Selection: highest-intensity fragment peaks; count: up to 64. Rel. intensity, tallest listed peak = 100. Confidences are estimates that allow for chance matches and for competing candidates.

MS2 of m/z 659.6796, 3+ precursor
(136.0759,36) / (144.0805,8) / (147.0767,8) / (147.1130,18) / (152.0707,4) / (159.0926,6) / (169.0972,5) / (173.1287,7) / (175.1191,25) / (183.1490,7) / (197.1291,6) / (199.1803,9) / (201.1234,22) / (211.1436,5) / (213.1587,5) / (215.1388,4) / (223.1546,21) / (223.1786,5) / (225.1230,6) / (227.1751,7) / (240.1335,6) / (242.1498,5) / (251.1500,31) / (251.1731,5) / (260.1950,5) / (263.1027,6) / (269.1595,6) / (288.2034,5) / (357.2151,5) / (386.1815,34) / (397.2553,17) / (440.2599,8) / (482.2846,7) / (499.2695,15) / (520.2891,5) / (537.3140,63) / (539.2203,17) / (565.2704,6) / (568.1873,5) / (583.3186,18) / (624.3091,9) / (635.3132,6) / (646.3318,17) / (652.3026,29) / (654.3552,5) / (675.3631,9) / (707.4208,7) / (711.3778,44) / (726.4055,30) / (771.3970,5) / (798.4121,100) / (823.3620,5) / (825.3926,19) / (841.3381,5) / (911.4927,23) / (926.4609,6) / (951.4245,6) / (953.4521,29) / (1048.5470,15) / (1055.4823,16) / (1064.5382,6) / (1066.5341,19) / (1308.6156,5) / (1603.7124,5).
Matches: unassigned
Measured neutral mass: 1976.017 Da

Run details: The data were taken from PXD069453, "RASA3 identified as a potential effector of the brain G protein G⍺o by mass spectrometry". In terms of species, the sample is from Mus musculus. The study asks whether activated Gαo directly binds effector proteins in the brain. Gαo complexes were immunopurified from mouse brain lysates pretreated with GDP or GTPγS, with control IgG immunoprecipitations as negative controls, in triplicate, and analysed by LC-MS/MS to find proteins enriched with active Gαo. Experimental condition: material: whole brain lysate immunoprecipitate; treatment: anti-Gαo IP, GDP; dose: 100 µM nucleotide; extract: gel plug in-gel tryptic digest. For digestion, trypsin was used. For these measurements the instrument was Q Exactive Plus and fragmentation was done by HCD.